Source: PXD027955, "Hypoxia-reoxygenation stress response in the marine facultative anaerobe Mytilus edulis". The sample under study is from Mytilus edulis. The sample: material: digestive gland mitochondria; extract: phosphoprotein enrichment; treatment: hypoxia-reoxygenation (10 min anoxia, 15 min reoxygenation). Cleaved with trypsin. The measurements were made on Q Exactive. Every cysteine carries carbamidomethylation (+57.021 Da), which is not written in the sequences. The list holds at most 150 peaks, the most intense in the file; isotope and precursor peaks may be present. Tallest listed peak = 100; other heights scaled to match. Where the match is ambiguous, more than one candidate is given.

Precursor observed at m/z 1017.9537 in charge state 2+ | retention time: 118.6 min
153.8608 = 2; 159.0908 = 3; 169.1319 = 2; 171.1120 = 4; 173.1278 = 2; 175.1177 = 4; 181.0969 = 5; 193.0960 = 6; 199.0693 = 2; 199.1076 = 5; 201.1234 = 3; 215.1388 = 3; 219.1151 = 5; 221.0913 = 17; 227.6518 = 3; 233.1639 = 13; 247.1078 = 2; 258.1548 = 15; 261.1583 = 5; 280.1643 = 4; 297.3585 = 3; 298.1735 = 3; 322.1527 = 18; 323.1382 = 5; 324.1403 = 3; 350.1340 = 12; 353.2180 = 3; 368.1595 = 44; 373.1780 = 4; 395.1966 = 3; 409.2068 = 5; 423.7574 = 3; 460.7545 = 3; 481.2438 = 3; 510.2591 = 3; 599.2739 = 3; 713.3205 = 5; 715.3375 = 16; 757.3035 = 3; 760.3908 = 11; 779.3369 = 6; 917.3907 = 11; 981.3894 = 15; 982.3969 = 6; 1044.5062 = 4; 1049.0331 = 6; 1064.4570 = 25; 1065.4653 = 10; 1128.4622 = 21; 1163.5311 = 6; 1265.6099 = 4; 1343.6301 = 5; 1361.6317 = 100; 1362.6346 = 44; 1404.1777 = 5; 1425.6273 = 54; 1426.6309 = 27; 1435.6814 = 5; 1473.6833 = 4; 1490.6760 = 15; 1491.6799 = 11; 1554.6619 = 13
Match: GYFIEPTVFSDVNEDM(ox)R
Match probability: 99%
Calculated monoisotopic mass: 2033.9041 Da
Bond coverage: 9 of 16
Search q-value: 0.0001
Protein match: Omega-crystallin (MEDL_55966, A0A8S3UK90)
Protein's organism: Mytilus edulis
Annotation:
y12-CH4SO 1361.6317
y12 1425.6273
b3 368.1595
y12-CH4SO iso1 1362.6346
y12 iso1 1426.6309
y9-CH4SO 1064.4570
y9 1128.4622
y2 322.1527
b2 221.0913
y6-CH4SO 715.3375
y2-CH4SO 258.1548
y8 981.3894
y13-CH4SO 1490.6760
y13 1554.6619
internal FSD 350.1340
y8-CH4SO 917.3907
y13-CH4SO iso1 1491.6799
y9-CH4SO iso1 1065.4653
a2 193.0960
y6 779.3369
y10-CH4SO 1163.5311
y8 iso1 982.3969
y12++ 713.3205
internal PTV-H2O 280.1643
y1 175.1177
internal PTV 298.1735
b4 481.2438